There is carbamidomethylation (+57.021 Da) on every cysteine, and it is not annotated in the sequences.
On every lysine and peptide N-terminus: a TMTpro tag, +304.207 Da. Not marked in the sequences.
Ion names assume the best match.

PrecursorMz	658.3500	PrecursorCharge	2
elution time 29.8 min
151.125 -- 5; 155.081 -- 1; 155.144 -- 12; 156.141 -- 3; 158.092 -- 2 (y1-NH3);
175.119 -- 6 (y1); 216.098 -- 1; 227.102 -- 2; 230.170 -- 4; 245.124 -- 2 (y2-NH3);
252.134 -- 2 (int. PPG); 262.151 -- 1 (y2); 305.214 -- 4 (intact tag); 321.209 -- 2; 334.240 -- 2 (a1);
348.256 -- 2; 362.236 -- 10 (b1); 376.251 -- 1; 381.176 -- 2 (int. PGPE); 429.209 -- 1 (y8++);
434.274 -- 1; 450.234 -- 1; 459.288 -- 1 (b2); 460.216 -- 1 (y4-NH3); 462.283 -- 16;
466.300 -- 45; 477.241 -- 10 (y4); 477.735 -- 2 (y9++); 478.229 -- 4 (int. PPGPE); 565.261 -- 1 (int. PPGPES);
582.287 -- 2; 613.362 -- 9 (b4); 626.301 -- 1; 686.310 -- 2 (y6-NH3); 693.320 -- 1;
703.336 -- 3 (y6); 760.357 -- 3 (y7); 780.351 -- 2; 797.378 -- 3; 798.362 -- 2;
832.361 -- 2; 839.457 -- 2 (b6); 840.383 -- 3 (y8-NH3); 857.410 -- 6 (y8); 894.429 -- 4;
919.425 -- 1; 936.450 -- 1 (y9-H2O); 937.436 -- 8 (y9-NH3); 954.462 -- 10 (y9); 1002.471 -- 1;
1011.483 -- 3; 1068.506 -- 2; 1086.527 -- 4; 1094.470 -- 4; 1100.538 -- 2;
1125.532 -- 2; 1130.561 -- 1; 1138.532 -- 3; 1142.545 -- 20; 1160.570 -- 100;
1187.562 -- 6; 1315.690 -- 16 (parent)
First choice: GPPGPESQSR
Est. probability: 0.99
Other possibilities: n/a
Mods: only the fixed ones
Mass error: +0.1 ppm
Share of listed intensity explained: 30%
Source protein: Nuclear receptor coactivator 5 (Ncoa5, Q91W39)
Taxon: Mus musculus
Residues whose order the peaks leave open: P5-E6, S7-Q8

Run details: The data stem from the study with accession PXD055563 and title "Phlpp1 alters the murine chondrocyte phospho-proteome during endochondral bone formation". This one is from Mus musculus. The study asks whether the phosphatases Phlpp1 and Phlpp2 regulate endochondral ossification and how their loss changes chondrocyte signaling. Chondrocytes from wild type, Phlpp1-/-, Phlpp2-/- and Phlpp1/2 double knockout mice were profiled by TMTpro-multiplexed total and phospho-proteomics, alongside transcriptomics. Sample conditions: material: chondrocytes; extract: total protein (unenriched); fraction: 04. The sample was digested using trypsin. What were the spectra measured on? Orbitrap Fusion Lumos.